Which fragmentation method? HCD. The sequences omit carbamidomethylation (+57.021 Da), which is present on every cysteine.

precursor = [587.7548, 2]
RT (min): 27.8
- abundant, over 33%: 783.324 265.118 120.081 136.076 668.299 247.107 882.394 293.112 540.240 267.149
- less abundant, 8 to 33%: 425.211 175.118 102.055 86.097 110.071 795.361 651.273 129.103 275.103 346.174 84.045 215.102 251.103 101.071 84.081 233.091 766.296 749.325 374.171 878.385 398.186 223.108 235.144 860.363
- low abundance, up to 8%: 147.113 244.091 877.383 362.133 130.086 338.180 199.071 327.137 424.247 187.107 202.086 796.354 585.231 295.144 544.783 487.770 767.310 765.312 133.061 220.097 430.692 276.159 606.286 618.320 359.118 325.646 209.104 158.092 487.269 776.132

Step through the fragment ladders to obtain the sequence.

Precursor m/z 587.7548, charge 2+, neutral mass 1173.495 Da.

y ions, from the C-terminus, starting at water plus a proton (19.018):
y1 175.118: +156.100 = R
y2 338.180: +163.062 = Y
y3 425.211: +87.031 = S
y4 540.240: +115.029 = D
y5 668.299: +128.059 = Q
y6 783.324: +115.025 = D
y7 882.394: +99.070 = V
Whole peptide (MH+) minus the last y ion: 292.11 = possibly E + Y (order not shown)

Partial sequence: (292.11 Da)VDQDSYR.

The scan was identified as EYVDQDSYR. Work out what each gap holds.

292.11 Da is EY, whose residues add up to 292.106.
The whole peptide comes to 1173.494 Da, against 1173.495 measured.

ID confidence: 99%
Explained peaks: 84.045 -> imm. E-H2O | 101.071 -> imm. Q | 102.055 -> a1 | 136.076 -> imm. Y | 158.092 -> y1-NH3 | 175.118 -> y1 | 187.107 -> internal VD-CO | 215.102 -> internal VD | 223.108 -> internal SY-CO | 233.091 -> internal SY-H2O | 244.091 -> internal DQ | 251.103 -> internal SY | 265.118 -> a2 | 275.103 -> b2-H2O | 293.112 -> b2 | 325.646 -> y5-H2O(2+) | 338.180 -> y2 | 359.118 -> internal DQD | 374.171 -> b3-H2O | 425.211 -> y3 | 540.240 -> y4 | 651.273 -> y5-NH3 | 668.299 -> y5 | 765.312 -> y6-H2O | 766.296 -> y6-NH3 | 783.324 -> y6 | 882.394 -> y7